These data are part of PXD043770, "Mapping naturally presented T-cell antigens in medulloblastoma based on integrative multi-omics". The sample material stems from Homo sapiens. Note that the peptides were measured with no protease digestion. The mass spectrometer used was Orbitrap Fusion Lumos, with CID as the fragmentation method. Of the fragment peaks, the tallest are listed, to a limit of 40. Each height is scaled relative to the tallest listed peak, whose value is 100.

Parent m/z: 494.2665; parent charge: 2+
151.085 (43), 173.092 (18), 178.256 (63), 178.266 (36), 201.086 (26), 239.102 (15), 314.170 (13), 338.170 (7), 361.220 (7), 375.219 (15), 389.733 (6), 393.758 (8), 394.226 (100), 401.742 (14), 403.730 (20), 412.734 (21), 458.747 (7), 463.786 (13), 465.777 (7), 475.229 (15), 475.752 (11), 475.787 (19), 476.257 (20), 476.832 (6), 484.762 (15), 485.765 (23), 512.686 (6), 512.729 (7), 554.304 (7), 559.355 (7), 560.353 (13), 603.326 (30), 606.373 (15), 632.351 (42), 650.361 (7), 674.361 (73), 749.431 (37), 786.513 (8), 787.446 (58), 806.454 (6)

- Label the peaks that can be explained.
  239.10 (y2), 338.17 (y3), 475.23 (y4), 603.33 (y5), 674.36 (y6), 787.45 (y7), 394.23 (y7^2+), 458.75 (y8^2+), 201.09 (b2), 314.17 (b3), 650.36 (b6), 749.43 (b7), 375.22 (b7^2+), 806.45 (b8), 403.73 (b8^2+), 632.35 (b6-18), 173.09 (a2)

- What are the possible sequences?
  1. AEIAKHVGY (very strong)

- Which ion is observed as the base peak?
  The signal at m/z 394.226 is annotated y7^2+: the last 7 residues (IAKHVGY), charge 2+.

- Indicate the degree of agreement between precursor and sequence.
  By calculation the m/z is 494.2665, which means an error of -0.1 ppm.

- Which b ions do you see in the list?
  b2, b3, b6, b7 and b8.